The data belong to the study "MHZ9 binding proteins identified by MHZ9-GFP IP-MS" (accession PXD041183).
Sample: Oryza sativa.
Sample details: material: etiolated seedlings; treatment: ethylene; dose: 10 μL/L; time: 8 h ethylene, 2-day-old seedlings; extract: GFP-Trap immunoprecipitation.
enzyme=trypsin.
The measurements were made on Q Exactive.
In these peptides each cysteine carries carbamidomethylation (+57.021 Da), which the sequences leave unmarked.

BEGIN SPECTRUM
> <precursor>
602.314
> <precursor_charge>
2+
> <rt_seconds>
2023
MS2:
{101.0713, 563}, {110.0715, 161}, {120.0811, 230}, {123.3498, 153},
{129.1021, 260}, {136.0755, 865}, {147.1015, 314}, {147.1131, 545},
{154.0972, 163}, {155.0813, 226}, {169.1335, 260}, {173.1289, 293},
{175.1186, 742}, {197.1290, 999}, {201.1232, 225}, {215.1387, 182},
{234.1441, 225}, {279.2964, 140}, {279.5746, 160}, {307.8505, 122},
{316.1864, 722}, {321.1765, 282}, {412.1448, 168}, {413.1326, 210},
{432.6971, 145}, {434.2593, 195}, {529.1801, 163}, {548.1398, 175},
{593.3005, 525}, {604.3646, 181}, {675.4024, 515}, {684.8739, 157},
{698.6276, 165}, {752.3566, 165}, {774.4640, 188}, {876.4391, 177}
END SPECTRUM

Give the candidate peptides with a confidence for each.
QADDVAGIISSK, probability 99%

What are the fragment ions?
[(101.0713, "a1"), (147.1131, "y1"), (675.4024, "y7"), (321.1765, "y3"), (129.1021, "y1-H2O"), (234.1441, "y2"), (413.1326, "b4-NH3"), (434.2593, "y4"), (774.4640, "y8"), (604.3646, "y6"), (412.1448, "b4-H2O"), (752.3566, "b8-H2O")]

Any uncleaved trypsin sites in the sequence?
Count: 0.

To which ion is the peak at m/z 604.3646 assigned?
The ion y6 accounts for m/z 604.3646: the last 6 residues (GIISSK), charge 1+.

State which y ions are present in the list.
y1, y2, y3, y4, y6, y7 and y8.

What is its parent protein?
OSJNBa0027P08.4 protein (Os04g0444600, A3AU72), residues 265 to 276 (other genes whose proteins hold it: 1).